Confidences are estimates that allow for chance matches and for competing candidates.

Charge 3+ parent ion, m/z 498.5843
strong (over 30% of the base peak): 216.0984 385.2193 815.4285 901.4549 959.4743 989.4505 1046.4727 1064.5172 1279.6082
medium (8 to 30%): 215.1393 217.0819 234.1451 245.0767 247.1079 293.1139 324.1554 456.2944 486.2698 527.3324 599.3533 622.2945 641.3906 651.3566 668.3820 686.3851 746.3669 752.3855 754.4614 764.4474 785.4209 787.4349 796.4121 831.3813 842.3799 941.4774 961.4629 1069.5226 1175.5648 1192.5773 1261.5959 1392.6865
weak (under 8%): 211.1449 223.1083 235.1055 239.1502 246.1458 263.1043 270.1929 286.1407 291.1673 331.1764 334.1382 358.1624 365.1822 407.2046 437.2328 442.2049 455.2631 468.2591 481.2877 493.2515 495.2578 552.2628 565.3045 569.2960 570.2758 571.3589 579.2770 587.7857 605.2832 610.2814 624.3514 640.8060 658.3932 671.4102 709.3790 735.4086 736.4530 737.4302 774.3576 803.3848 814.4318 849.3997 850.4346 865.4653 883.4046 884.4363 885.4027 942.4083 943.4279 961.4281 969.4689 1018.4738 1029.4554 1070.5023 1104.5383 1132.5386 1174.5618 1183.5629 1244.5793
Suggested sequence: TLSQYSRYGFGKS
Conf.: 98%
Molecular formula: C67H100N18O21; Calculated monoisotopic mass: 1492.7310 Da; Precursor mass error: +0.0 ppm; Share of listed intensity explained: 28%; Cleavages seen: 8 of 12; Source protein: Ameloblastin (AMBN, Q9NP70); Residues: 58-70; Precursor neutral mass: 1492.731 Da; Order taken from the database: S6-Y8, G9-F10, K12-S13
Matched peaks:
215.1393 b2
234.1451 y2
291.1673 y3
407.2046 int YSR
495.2578 y5
587.7857 y10-H2O++
622.2945 b11-NH3++
796.4121 y7-H2O
901.4549 y8
1064.5172 y9
1174.5618 y10-H2O
1192.5773 y10
1261.5959 y11-H2O
1279.6082 y11
1392.6865 y12

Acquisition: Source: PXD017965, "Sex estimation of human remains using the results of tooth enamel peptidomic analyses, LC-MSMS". Organism: Homo sapiens. Sample conditions: material: tooth enamel (archaeological remains). Which protease was used? None; the peptides were measured undigested. Instrument = Q Exactive.